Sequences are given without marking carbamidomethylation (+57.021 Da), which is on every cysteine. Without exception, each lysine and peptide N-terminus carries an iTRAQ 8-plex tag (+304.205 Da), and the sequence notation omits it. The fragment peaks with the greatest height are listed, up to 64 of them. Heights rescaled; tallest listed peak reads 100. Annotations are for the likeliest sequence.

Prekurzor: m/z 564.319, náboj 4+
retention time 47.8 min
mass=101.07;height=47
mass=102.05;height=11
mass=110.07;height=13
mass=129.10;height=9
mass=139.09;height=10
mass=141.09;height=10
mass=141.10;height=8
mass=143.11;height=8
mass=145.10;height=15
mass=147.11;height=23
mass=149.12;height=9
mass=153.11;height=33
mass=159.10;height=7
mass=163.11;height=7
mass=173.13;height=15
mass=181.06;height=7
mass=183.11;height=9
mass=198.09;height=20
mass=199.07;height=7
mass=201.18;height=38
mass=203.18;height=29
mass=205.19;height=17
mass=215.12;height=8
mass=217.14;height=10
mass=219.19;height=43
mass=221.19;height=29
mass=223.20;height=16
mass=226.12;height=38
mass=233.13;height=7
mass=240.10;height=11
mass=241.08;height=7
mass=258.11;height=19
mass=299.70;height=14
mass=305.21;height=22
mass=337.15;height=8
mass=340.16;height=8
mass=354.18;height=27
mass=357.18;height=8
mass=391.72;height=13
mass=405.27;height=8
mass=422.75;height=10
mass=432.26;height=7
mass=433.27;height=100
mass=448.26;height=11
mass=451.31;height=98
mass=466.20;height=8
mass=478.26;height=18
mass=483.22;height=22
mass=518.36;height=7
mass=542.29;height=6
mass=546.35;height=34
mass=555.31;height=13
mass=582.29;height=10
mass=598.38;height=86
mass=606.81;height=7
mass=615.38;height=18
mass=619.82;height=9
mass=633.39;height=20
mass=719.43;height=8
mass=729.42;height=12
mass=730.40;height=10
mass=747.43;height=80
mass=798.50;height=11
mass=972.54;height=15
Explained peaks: {"y_1": 451.31, "y_2": 598.38, "y_2++": 299.70, "y_4": 798.50, "b_1": 433.27, "b_2": 546.35, "b_3": 633.39, "b_4": 747.43, "b_6": 972.54, "b_3-H2O": 615.38, "b_4-H2O": 729.42, "b_4-NH3": 730.40, "a_1": 405.27, "a_2": 518.36, "a_4": 719.43, "internal-PQ": 226.12, "internal-QE": 258.11, "internal-NPQ": 340.16, "internal-PQQ": 354.18, "internal-PQQE": 483.22, "internal-PQQEV": 582.29, "Imm-Q": 101.07, "Imm-E": 102.05, "intact tag": 305.21}
Rank 1: QLSNPQQEVQSIFK
Estimated confidence: 0.99
Share of listed intensity explained: 57% | Cleavages seen: 8 of 13 | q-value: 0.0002

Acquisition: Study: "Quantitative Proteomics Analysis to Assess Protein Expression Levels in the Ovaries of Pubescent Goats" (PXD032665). Sample source (organism): Capra hircus. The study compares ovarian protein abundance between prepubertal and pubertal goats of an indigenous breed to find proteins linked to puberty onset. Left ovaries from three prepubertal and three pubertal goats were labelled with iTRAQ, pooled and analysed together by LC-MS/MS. The sample: strain: Anhui white goat; material: ovary; itraq mix: prepubertal and pubertal ovaries. The digesting enzyme was trypsin. Instrument | Q Exactive HF.